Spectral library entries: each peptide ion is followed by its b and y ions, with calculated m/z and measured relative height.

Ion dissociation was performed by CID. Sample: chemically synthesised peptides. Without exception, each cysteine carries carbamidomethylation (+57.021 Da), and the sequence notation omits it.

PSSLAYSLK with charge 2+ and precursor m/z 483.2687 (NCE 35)
147.113	3	y1
185.092	22	b2
255.650	2	y4++
260.197	4	y2
272.124	7	b3
347.229	15	y3
385.208	8	b4
391.226	1	y7++
456.245	10	b5
510.292	30	y4
581.329	56	y5
619.309	6	b6
694.413	23	y6
706.341	2	b7
781.445	100	y7
819.425	2	b8
868.477	64	y8

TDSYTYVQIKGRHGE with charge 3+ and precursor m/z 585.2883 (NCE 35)
171.574	1	y3++
217.082	12	b2
304.114	3	b3
342.141	1	y3
462.754	3	y8++
467.177	2	b4
512.288	10	y9++
555.263	4	y5
568.225	6	b5
593.820	10	y10++
644.344	46	y11++
725.875	44	y12++
731.288	2	b6
769.392	100	y13++
803.902	2	b14++
826.905	13	y14++

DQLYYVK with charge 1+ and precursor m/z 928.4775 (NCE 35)
357.177	28	b3
409.245	30	y3
520.240	37	b4
572.308	41	y4
683.304	50	b5
685.392	25	y5
782.372	39	b6
813.451	100	y6

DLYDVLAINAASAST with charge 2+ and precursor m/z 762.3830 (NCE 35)
365.167	4	y4
392.182	2	b3
436.204	2	y5
507.209	10	b4
606.277	30	b5
621.284	67	y7
719.361	53	b6
734.368	38	y8
790.398	44	b7
805.405	36	y9
903.482	100	b8
918.489	25	y10
1017.557	10	y11
1088.562	9	b10
1132.584	5	y12
1159.599	22	b11
1246.631	5	b12
1317.668	10	b13
1404.701	2	b14

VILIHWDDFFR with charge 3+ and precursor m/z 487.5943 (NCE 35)
213.160	6	b2
469.256	4	y3
511.728	3	y7++
568.270	5	y8++
624.812	100	y9++
681.354	4	y10++

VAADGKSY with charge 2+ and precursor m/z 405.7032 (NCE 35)
171.113	39	b2
182.081	2	y1
242.150	6	b3
269.113	1	y2
320.650	3	y6++
356.169	2	y7++
357.177	6	b4
397.208	2	y3
454.230	10	y4
542.293	2	b6
569.257	15	y5
629.325	3	b7
640.294	100	y6
711.331	12	y7

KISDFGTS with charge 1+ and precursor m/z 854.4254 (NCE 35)
242.186	2	b2
329.218	10	b3
411.187	6	y4
444.245	83	b4
526.214	2	y5
591.314	58	b5
613.246	13	y6
648.335	34	b6
726.330	16	y7
749.383	100	b7

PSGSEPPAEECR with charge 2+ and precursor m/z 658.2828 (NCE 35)
242.114	2	b3
329.146	3	b4
335.150	4	y2
429.692	13	y7++
458.188	25	b5
464.192	3	y3
555.241	2	b6
593.235	2	y4
609.756	1	y11++
723.331	1	b8
761.325	7	y6
852.373	2	b9
858.377	100	y7
981.416	3	b10
987.420	5	y8
1074.452	2	y9
1131.474	7	y10
1218.505	2	y11